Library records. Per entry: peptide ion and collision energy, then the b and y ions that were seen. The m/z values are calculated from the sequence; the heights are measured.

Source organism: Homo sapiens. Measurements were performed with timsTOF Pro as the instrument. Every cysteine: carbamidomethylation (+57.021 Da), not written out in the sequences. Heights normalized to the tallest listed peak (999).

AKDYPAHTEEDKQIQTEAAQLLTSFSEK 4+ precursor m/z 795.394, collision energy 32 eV
m/z 406.21, int 999, assignment y7^2+
m/z 510.26, int 511, assignment y4
m/z 597.29, int 888, assignment y5
m/z 698.34, int 392, assignment y6
m/z 811.42, int 525, assignment y7
m/z 877.92, int 644, assignment b15^2+
m/z 924.50, int 940, assignment y8
m/z 1052.56, int 311, assignment y9
m/z 1123.60, int 377, assignment y10
m/z 1128.03, int 229, assignment b20^2+
m/z 1184.57, int 696, assignment b21^2+
m/z 1194.64, int 81, assignment y11

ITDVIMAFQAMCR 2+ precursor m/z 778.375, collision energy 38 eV
m/z 330.17, int 893, assignment b3
m/z 335.15, int 699, assignment y2
m/z 429.23, int 583, assignment b4
m/z 466.19, int 416, assignment y3
m/z 537.23, int 221, assignment y4
m/z 542.32, int 601, assignment b5
m/z 665.29, int 999, assignment y5
m/z 673.36, int 80, assignment b6
m/z 812.35, int 486, assignment y6
m/z 883.39, int 477, assignment y7
m/z 891.46, int 398, assignment b8
m/z 1014.43, int 990, assignment y8
m/z 1127.52, int 778, assignment y9
m/z 1226.58, int 752, assignment y10
m/z 1341.61, int 557, assignment y11

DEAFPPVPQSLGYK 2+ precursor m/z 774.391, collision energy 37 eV
m/z 245.08, int 600, assignment b2
m/z 316.11, int 409, assignment b3
m/z 367.20, int 560, assignment y3
m/z 463.18, int 444, assignment b4
m/z 657.29, int 429, assignment b6
m/z 695.37, int 313, assignment y6
m/z 756.36, int 646, assignment b7
m/z 792.43, int 737, assignment y7
m/z 891.49, int 439, assignment y8
m/z 988.55, int 540, assignment y9
m/z 1085.60, int 999, assignment y10
m/z 1232.67, int 242, assignment y11

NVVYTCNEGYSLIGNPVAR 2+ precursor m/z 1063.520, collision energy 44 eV
m/z 313.19, int 695, assignment b3
m/z 442.28, int 463, assignment y4
m/z 476.25, int 803, assignment b4
m/z 613.34, int 999, assignment y6
m/z 726.43, int 340, assignment y7
m/z 851.37, int 652, assignment b7
m/z 926.54, int 348, assignment y9
m/z 980.41, int 644, assignment b8
m/z 1089.61, int 485, assignment y10
m/z 1146.63, int 622, assignment y11
m/z 1200.50, int 413, assignment b10
m/z 1549.74, int 159, assignment y14
m/z 1650.79, int 543, assignment y15

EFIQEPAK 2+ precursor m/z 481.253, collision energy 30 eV
m/z 315.20, int 648, assignment y3
m/z 444.25, int 999, assignment y4
m/z 572.30, int 552, assignment y5
m/z 685.39, int 610, assignment y6
m/z 832.46, int 442, assignment y7